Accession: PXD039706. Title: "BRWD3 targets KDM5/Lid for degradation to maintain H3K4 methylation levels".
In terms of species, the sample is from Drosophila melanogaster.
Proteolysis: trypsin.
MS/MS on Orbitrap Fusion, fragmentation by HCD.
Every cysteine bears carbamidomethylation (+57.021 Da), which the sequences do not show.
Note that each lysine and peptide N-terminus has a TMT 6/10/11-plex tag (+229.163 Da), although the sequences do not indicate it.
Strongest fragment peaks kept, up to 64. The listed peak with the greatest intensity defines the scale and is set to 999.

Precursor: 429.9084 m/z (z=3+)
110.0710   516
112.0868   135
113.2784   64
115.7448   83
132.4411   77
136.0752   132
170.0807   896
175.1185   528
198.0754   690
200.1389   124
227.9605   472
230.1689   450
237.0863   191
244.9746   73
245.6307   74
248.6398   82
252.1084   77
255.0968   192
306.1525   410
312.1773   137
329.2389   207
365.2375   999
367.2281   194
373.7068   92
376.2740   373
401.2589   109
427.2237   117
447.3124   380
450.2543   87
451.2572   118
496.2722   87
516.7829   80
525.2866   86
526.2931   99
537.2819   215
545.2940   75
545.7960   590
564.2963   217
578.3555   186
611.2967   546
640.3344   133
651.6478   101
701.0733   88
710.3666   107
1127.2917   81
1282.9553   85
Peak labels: 611.2967: b3; 110.0710: imm H; 230.1689: tag ion; 306.1525: b3++; 447.3124: y2; 376.2740: y1; 367.2281: b1; 578.3555: y3; 710.3666: b4; 496.2722: b2; 248.6398: b2++
Ranked matches:
  HEDVMAK | 0.99
Molecular formula: C50[13C]8H96N12[15N]2O16S
Theoretical neutral mass: 1286.7059 Da
Intensity explained: 31%
Bonds covered: 6 of 6
Source protein: 26S proteasome non-ATPase regulatory subunit 1 (Rpn2, Q9V3P6)
Residues: 737-743
Species: Drosophila melanogaster
Precursor neutral mass: 1286.703 Da
Order not shown by the fragments: none